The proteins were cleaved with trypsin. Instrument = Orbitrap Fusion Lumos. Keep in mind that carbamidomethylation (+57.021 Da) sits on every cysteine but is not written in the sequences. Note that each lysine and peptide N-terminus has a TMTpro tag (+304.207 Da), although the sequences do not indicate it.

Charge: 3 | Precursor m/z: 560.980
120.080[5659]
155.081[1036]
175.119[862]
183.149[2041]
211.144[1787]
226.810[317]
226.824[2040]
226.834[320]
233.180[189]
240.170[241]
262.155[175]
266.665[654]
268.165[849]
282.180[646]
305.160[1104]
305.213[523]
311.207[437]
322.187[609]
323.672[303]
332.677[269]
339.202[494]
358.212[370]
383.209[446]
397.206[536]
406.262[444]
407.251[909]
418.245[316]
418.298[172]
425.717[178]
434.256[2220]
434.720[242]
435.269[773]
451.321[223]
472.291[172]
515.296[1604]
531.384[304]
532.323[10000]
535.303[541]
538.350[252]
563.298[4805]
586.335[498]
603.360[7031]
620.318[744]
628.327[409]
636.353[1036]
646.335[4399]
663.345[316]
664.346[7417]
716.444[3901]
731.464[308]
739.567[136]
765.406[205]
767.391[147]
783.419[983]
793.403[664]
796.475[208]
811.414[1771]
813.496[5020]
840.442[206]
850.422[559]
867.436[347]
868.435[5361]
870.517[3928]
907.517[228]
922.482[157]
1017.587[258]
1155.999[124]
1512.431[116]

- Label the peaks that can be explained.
  175.119 = y1 | 322.187 = y2 | 435.269 = y3 | 532.323 = y4 | 266.665 = y4++ | 603.360 = y5 | 716.444 = y6 | 813.496 = y7 | 407.251 = y7++ | 870.517 = y8 | 1017.587 = y9 | 434.256 = b1 | 563.298 = b2 | 664.346 = b3 | 811.414 = b4 | 868.435 = b5 | 305.160 = y2-NH3 | 418.245 = y3-NH3 | 515.296 = y4-NH3 | 586.335 = y5-NH3 | 796.475 = y7-NH3 | 646.335 = b3-H2O | 793.403 = b4-H2O | 850.422 = b5-H2O | 406.262 = a1 | 535.303 = a2 | 636.353 = a3 | 783.419 = a4 | 840.442 = a5 | 155.081 = int. GP | 183.149 = int. PL-CO | 211.144 = int. PL | 268.165 = int. GPL | 282.180 = int. PLA | 339.202 = int. GPLA | 358.212 = int. PLF | 120.080 = imm F | 305.213 = intact tag

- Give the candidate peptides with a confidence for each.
  EETFGPLAPLFR
Estimated confidence: 99%